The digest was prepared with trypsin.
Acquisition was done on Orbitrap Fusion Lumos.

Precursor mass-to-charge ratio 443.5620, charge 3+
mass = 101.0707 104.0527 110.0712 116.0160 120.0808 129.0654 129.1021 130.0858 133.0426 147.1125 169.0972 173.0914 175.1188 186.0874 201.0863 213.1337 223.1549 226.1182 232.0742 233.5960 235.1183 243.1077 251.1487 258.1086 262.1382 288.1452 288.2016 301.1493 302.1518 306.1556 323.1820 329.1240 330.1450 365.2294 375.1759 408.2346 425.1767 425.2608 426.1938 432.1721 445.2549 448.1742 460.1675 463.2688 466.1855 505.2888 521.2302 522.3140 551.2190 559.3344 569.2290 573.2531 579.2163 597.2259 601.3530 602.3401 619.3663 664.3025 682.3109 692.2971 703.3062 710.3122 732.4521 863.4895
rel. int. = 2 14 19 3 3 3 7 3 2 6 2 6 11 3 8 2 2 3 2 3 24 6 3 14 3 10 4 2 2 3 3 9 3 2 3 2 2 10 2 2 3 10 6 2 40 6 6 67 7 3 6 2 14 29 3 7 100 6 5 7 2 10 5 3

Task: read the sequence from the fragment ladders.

For the precursor at m/z 443.5620 in charge state 3+, the neutral mass is 1327.664 Da.

y series | from C-terminus | start H2O + H+ (19.018):
y1 175.1188: +156.1010 = R
y2 288.2016: +113.0828 = L/I
y3 425.2608: +137.0592 = H
y4 522.3140: +97.0532 = P
y5 619.3663: +97.0523 = P
y6 732.4521: +113.0858 = L/I
y7 863.4895: +131.0374 = M
Delta mass, final y ion to intact peptide (MH+): 465.18 = an unresolved gap

Reading from the N-terminal end, the b series starts at a proton (1.007):
b2 235.1183: +234.1110 = a gap that may be A + Y, or F + S, or H + P (this step gives no order)
b3 306.1556: +71.0373 = A
b4 466.1855: +160.0299 = C(+57.02)
b5 597.2259: +131.0404 = M
b6 710.3122: +113.0863 = L/I

That gives (234.1110 Da)AC[+57.0215]MLPPHLR; these steps do not settle the rest. L = Leu or Ile.

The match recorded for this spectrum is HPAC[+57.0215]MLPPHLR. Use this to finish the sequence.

234.1110 Da is HP, whose residues add up to 234.112.
The peptide's calculated mass is 1327.664 Da.

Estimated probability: 0.99
Ions assigned: 619.3663 = y5+, 522.3140 = y4+, 466.1855 = b4+, 597.2259 = b5+, 235.1183 = b2+, 110.0712 = H immonium, 104.0527 = M immonium, 579.2163 = b5-H2O+, 175.1188 = y1+, 448.1742 = b4-H2O+, 288.1452 = b3-H2O+, 425.2608 = y3+, 710.3122 = b6+, 602.3401 = y5-NH3+, 692.2971 = b6-H2O+, 460.1675 = internal PAC[+57.0215]M, 505.2888 = y4-NH3+, 569.2290 = a5+, 682.3109 = a6+, 732.4521 = y6+, 288.2016 = y2+, 251.1487 = internal HL, 306.1556 = b3+, 863.4895 = y7+, 233.5960 = b4++, 445.2549 = internal LPPH, 408.2346 = y3-NH3+, 213.1337 = y3++, 169.0972 = internal PA, 133.0426 = C(cam) immonium, 573.2531 = internal PAC[+57.0215]ML, 232.0742 = internal AC[+57.0215], 223.1549 = internal HL-CO